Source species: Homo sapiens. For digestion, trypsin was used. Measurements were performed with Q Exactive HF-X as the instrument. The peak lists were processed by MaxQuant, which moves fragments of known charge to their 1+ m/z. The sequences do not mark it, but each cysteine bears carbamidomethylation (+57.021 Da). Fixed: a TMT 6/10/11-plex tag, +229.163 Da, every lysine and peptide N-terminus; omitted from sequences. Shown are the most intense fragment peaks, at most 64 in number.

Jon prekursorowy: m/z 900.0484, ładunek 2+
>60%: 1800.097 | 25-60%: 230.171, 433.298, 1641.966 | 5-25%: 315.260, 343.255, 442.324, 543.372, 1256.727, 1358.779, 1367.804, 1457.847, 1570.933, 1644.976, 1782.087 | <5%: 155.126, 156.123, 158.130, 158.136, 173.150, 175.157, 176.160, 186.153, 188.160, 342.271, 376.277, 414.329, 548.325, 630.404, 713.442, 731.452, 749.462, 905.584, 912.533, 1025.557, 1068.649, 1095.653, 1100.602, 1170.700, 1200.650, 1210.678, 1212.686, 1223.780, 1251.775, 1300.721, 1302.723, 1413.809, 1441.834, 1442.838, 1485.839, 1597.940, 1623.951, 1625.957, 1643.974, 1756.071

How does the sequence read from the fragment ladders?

The precursor at m/z 900.0484, charge 2+, has a neutral mass of 1798.082 Da.

Series: y; read from: C-terminus; start: water plus a proton (19.018):
y1 376.277: +357.259 = K(+229.16)
y2 433.298: +57.021 = G
y3 548.325: +115.027 = D
y4 905.584: +357.259 = K(+229.16)
y5 1068.649: +163.065 = Y
y7 1256.727: +188.078 = a gap consistent with G + M, or S + T
Intact peptide (MH+) less the final y ion: 542.36 = residues not identified by this step

b-ion series, N-terminus onward, starting at 1.007 (a proton):
b1 343.255: +342.248 = L/I with the terminal +229.16
b2 442.324: +99.069 = V
b3 543.372: +101.048 = T
b4 630.404: +87.032 = S
b5 731.452: +101.048 = T
b7 1251.775: +520.323 = a gap consistent with K(+229.16) + Y
What remains between the final b ion and the whole peptide (MH+, less water)? 529.30 = residues not identified by this step

Peptide matched to the spectrum: IVTSTYKDGK, computed mass 1798.081 Da. The masses do not tell L from I, so that choice is not read from the ladders.

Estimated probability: 0.99
Annotated peaks: 230.171 = whole tag | 315.260 = a1 | 343.255 = b1 | 376.277 = y1 | 414.329 = a2 | 433.298 = y2 | 442.324 = b2 | 543.372 = b3 | 548.325 = y3 | 630.404 = b4 | 713.442 = b5-H2O | 731.452 = b5 | 905.584 = y4 | 1068.649 = y5 | 1223.780 = a7 | 1251.775 = b7 | 1256.727 = y7